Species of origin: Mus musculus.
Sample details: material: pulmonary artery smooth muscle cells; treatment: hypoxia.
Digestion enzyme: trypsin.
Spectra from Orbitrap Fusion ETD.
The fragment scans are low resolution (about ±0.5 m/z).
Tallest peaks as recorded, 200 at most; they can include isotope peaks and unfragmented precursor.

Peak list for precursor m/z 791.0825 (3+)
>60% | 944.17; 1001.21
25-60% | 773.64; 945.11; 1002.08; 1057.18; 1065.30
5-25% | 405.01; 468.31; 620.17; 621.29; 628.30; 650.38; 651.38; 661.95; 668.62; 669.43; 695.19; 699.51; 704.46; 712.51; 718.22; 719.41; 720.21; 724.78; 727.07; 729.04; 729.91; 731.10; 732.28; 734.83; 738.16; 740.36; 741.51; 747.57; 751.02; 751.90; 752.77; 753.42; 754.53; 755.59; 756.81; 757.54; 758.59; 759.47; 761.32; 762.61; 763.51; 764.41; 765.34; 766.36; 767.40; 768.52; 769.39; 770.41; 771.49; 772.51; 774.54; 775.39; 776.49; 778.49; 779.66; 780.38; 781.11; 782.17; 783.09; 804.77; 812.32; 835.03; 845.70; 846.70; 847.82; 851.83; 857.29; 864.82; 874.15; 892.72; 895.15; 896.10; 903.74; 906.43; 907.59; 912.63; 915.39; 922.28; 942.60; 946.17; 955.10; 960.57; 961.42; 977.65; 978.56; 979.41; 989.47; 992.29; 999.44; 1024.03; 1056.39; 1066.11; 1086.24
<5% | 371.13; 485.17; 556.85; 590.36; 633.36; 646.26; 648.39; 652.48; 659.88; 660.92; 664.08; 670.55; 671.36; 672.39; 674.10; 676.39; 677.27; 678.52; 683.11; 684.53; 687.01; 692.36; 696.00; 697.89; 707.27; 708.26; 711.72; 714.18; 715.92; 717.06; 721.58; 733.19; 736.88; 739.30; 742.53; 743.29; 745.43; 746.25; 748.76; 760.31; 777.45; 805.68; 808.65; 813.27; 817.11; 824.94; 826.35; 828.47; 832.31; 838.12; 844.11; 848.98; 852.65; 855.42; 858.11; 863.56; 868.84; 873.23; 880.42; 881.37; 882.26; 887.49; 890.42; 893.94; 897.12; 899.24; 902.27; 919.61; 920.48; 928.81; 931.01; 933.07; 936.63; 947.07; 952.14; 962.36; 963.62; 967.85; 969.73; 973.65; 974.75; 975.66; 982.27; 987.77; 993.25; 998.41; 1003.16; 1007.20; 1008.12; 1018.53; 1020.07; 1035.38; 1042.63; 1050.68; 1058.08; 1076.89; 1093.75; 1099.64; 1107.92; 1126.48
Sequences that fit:
1. NKQNPVYAPLYFPEELHRR | confident
PTMs: none | Monoisotopic mass: 2370.2233 Da | Precursor mass error: +1.0 ppm | Bonds covered: 4 of 18 | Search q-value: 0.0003 | Source protein: Heme oxygenase 1 (Hmox1, P14901) | Stretches of unproven order: N1-K2, P5-A8, P9-R19
Annotated peaks:
ion	m/z
y15²⁺	944.17
y16²⁺	1001.21
y17²⁺	1065.30
y11²⁺	729.04